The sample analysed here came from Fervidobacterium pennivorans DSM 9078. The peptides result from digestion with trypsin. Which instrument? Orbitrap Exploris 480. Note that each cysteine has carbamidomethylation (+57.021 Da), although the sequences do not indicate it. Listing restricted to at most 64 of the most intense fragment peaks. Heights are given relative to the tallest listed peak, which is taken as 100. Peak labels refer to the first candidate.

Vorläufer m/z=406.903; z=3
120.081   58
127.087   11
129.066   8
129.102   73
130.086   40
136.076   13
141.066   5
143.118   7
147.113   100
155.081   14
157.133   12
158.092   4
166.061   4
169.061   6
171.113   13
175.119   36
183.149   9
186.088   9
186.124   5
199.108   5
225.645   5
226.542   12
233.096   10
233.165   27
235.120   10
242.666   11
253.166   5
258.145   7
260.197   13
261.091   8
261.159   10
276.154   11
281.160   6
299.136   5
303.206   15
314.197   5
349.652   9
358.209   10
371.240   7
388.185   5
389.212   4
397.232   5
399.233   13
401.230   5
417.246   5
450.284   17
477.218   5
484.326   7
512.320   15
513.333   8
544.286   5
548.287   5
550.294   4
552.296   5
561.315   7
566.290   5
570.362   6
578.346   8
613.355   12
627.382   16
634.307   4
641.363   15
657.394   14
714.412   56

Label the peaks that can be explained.
imm. F at 120.081, b2-NH3^2 at 127.087, y1-NH3 at 158.092, y1 at 175.119, y3^2 at 225.645, b2-NH3 at 253.166, y4-NH3^2 at 281.160, a3 at 371.240, b3 at 399.233, parent-NH3^3 at 401.230, y3 at 450.284, a4 at 484.326, b4 at 512.320, y4-NH3 at 561.315, y4 at 578.346, b5 at 641.363

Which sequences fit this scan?
1) LRELEQFKR (confidence 99%)

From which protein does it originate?
Flagellar hook-associated protein 3 (Ferpe_1986, H9UEU1), residues 56 to 64.

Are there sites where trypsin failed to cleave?
2, on the C-terminal side of R2 and K8.

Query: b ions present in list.
b3, b4 and b5.